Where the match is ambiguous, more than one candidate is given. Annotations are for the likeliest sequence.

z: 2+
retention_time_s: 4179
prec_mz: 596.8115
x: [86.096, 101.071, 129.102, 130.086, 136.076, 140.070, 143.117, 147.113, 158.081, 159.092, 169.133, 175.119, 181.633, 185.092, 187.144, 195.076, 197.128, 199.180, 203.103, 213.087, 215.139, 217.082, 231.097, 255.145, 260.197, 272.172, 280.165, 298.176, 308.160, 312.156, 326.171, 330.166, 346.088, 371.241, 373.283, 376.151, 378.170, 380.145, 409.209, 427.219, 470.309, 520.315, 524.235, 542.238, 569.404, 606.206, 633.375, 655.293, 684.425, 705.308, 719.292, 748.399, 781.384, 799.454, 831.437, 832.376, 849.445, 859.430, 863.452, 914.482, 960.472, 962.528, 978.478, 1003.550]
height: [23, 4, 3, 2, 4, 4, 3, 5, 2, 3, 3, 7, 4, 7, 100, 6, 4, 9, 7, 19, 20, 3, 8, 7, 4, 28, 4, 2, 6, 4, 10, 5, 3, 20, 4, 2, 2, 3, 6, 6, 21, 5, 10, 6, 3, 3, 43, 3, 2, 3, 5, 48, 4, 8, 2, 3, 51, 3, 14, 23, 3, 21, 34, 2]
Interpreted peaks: 175.119 = y(1), 272.172 = y(2), 371.241 = y(3), 470.309 = y(4), 633.375 = y(5), 748.399 = y(6), 849.445 = y(7), 962.528 = y(8), 231.097 = b(2), 255.145 = y(2)-NH3, 831.437 = y(7)-H2O, 213.087 = b(2)-H2O, 326.171 = b(3)-H2O, 427.219 = b(4)-H2O, 705.308 = b(6)-H2O, 203.103 = a(2), 169.133 = int(VP-CO), 187.144 = int(TL-CO), 197.128 = int(VP), 215.139 = int(TL), 217.082 = int(TD), 312.156 = int(LTD-H2O), 330.166 = int(LTD), 380.145 = int(TDY), 86.096 = imm(L/I), 136.076 = imm(Y)
Proposed peptides:
1. ETLTDYVVPR (confident)
Elemental formula: C53H85N13O18
Precursor error: -4.3 ppm
Share of listed intensity explained: 69%
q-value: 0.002
Neutral mass: 1191.608 Da
Cleavage: one end was not made by the enzyme
Stretches of unproven order: E1-T2

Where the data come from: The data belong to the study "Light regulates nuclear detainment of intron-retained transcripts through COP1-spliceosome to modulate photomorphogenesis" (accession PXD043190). Organism of origin: Arabidopsis thaliana. The sample: genotype: DCS2 overexpression (YFP tag); treatment: immunoprecipitation bait DCS2 (YFP tag). Enzyme: trypsin. Mass spectrometer: Orbitrap Fusion. Fragmentation method: HCD.